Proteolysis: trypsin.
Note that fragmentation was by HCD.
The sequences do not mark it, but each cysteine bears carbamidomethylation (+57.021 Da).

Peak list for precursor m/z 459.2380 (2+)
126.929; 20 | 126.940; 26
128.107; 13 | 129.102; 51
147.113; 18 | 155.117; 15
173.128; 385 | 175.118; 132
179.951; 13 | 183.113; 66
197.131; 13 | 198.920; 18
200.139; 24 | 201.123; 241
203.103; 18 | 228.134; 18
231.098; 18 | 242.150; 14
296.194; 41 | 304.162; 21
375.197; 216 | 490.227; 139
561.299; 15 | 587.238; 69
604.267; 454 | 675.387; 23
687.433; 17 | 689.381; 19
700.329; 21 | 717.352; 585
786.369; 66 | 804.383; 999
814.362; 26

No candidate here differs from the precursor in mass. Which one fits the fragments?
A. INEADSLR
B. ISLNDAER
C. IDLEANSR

(B)
Matches among the b and y ions: 4 for A, 8 for B and 2 for C.

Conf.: firm, 99%
Peak assignments: a2 at 173.13, y1 at 175.12, b2-H2O at 183.11, int. LN-CO at 200.14, b2 at 201.12, int. LN at 228.13, b3-H2O at 296.19, y2 at 304.16, y3 at 375.20, y4 at 490.23, y5-NH3 at 587.24, y5 at 604.27, y6-NH3 at 700.33, y6 at 717.35, y7-H2O at 786.37, y7 at 804.38